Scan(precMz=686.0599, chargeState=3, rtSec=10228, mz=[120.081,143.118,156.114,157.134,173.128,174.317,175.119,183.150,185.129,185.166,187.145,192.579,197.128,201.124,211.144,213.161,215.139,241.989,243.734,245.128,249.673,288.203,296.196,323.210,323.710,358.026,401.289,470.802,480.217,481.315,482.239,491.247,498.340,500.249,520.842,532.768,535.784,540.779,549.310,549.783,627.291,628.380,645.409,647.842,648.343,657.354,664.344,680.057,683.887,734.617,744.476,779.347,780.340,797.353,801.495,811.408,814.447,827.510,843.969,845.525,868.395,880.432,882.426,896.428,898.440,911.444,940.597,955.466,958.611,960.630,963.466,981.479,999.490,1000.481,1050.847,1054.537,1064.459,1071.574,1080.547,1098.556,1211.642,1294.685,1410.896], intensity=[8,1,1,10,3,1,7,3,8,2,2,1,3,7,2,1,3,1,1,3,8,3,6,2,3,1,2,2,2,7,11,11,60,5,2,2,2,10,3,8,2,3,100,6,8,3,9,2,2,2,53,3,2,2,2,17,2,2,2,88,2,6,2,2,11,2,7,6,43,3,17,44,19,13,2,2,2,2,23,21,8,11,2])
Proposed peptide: (carb)-IVRHDFSTVLTVFPILR
Probability correct: 0.99
Share of listed intensity explained: 83%
Taxon: Homo sapiens
Precursor neutral mass: 2055.158 Da
Labelled peaks: 120.081 immonium F, 173.128 int(TV-28), 175.119 y1, 183.150 int(PI-28), 185.166 int(VL-28), 187.145 int(LT-28), 197.128 int(LT-18), 201.124 int(TV), 211.144 int(PI), 213.161 int(VL), 215.139 int(LT), 245.128 int(FP), 249.673 y4^2, 288.203 y2, 323.210 y5^2, 401.289 y3, 470.802 y8-18^2, 481.315 y4-17, 491.247 b8-18^2, 498.340 y4, 500.249 b8^2, 540.779 b9-18^2, 549.783 b9^2, 628.380 y5-17, 645.409 y5, 647.842 b11-18^2, 648.343 b11-17^2, 664.344 b5, 680.057 p-18^3, 744.476 y6, 811.408 b6, 814.447 y14-17^2, 827.510 y7-18, 845.525 y7, 880.432 b7-18, 898.440 b7, 940.597 y8-18, 958.611 y8, 981.479 b8-18, 999.490 b8, 1080.547 b9-18, 1098.556 b9, 1211.642 b10, 1294.685 b11-18

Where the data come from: The sample was prepared from Homo sapiens. Recorded for this sample: run type: fraction series; strain: HEK293; material: cells; dose: 250 µg peptide; fraction: 04. The method of fragmentation was HCD.